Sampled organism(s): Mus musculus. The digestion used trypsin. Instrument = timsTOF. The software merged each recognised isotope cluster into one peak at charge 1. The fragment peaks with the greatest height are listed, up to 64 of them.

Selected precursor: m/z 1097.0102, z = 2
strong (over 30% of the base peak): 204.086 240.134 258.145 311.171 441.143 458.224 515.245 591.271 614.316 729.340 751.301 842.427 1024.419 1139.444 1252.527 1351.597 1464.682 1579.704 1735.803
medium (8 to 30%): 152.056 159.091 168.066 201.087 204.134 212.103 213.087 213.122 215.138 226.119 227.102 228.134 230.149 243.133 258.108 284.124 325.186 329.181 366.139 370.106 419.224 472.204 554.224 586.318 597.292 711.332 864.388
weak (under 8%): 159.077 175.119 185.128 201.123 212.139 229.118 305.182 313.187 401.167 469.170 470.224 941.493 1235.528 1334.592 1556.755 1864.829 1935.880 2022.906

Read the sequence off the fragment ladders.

Precursor m/z 1097.0102 at 2+ works out to 2192.006 Da neutral mass.

From the C-terminus, the y series, with water plus one proton (19.018) as its origin:
y2 204.134: +185.116 = a gap that could be G + K
y3 305.182: +101.048 = T
y4 419.224: +114.042 = N
y6 591.271: +172.047 = a gap that could be D + G
y7 751.301: +160.030 = C(+57.02)
y8 864.388: +113.087 = L/I
y9 1024.419: +160.031 = C(+57.02)
y10 1139.444: +115.025 = D
y11 1252.527: +113.083 = L/I
y12 1351.597: +99.070 = V
y13 1464.682: +113.085 = L/I
y14 1579.704: +115.022 = D
y(n) 1735.803: +156.099 = a gap that could be R, or G + V
y(n) 1864.829: +129.026 = E
y(n) 1935.880: +71.051 = A
y(n) 2022.906: +87.026 = S
Final y -> MH+: 170.11 = L/I with the terminal +57.02

b ions read from the N-terminal end; the starting point is a proton (1.007):
b2 258.145: +257.138 = a gap that could be E + K, or R + T
b3 329.181: +71.036 = A
b4 458.224: +129.043 = E
b5 515.245: +57.021 = G
b6 614.316: +99.071 = V
b7 729.340: +115.024 = D
b8 842.427: +113.087 = L/I
b9 941.493: +99.066 = V

From these steps alone: [Carbamidomethyl]-LSAEGVDLVLDC[Carbamidomethyl]LC[Carbamidomethyl]<gap 172.047>NT<gap 185.116>. L is written for L/I.

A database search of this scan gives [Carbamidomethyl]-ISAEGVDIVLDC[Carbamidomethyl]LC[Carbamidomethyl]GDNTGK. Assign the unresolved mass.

Gap 172.047 -> GD (172.048)
Gap 185.116 -> GK (185.116)
The whole peptide comes to 2192.009 Da, against 2192.006 measured.

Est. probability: 85%
Fragment matches: {"1252.527": "y(11)", "1351.597": "y(12)", "729.340": "b(7)", "1579.704": "y(14)", "515.245": "b(5)", "311.171": "b(3)-H2O", "1139.444": "y(10)", "751.301": "y(7)", "1024.419": "y(9)", "458.224": "b(4)", "258.145": "b(2)", "240.134": "b(2)-H2O", "1735.803": "y(16)", "1464.682": "y(13)", "591.271": "y(6)", "842.427": "b(8)", "614.316": "b(6)", "419.224": "y(4)", "230.149": "a(2)", "329.181": "b(3)", "864.388": "y(8)", "586.318": "a(6)", "258.108": "int. AEG", "201.087": "int. AE", "204.134": "y(2)", "711.332": "b(7)-H2O", "1935.880": "y(18)", "1864.829": "y(17)", "401.167": "int. EGVD", "2022.906": "y(19)", "229.118": "int. DI", "201.123": "int. DI-CO", "159.077": "int. SA", "941.493": "b(9)", "305.182": "y(3)"}